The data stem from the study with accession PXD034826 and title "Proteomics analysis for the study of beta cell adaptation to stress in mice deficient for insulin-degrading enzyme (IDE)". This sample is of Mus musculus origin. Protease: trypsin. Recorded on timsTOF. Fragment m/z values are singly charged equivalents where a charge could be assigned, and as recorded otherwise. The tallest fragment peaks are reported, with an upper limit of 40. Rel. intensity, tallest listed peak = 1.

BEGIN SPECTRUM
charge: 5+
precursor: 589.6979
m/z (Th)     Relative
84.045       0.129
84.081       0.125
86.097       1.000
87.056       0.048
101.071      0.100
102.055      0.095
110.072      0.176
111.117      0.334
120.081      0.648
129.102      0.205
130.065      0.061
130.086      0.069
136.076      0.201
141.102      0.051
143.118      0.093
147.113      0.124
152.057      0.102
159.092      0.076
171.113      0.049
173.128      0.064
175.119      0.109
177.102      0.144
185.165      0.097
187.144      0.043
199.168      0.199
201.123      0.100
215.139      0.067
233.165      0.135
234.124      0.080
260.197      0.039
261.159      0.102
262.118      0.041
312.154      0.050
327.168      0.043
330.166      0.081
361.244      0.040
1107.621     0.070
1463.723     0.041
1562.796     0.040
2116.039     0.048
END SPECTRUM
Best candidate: GFGGVQVSPPNENVVVHNPSRPWWER
Est. probability: 60%
Fragment annotation:
| m/z | ion |
|---|---|
| 84.045 | imm. E-H2O |
| 87.056 | imm. N |
| 101.071 | imm. Q |
| 102.055 | imm. E |
| 110.072 | imm. H |
| 120.081 | imm. F |
| 159.092 | imm. W |
| 175.119 | y1 |
| 177.102 | a2 |
| 234.124 | a3 |
| 262.118 | b3 |
| 1463.723 | y11 |
| 1562.796 | y12 |
| 2116.039 | y17 |